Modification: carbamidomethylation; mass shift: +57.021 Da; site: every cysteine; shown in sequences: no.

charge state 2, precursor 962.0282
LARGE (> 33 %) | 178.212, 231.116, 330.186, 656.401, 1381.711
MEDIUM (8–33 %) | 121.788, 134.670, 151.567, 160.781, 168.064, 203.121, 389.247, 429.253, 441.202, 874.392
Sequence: MVVVLPDEVDGLPAVLEK [90%]
Elemental formula: C87H147N19O27S; Precursor error: -0.8 ppm; Share of listed intensity explained: 64%; Cleavages seen: 5 of 17; Protein match: Antichymotrypsin-1-like isoform X6 (LOC113502733, A0A7E5WHV3); Residues: 253-270; Stretches of unproven order: M1-V2, P6-L12, P13-K18
Annotated peaks:
  203.121 a2
  231.116 b2
  330.186 b3
  429.253 b4
  441.202 internal PDEV
  656.401 y6
  1381.711 y13

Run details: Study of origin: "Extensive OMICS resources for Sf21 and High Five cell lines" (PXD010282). The study's record names Spodoptera frugiperda and Trichoplusia ni. Recorded for this sample: strain: High Five; material: cells; extract: tryptic peptides, high pH reversed-phase prefractionated; method: MaxQuant Andromeda peak list, HCD FTMS. Proteolysis: trypsin. Where isotope peaks gave a fragment's charge, it was converted to its singly charged m/z.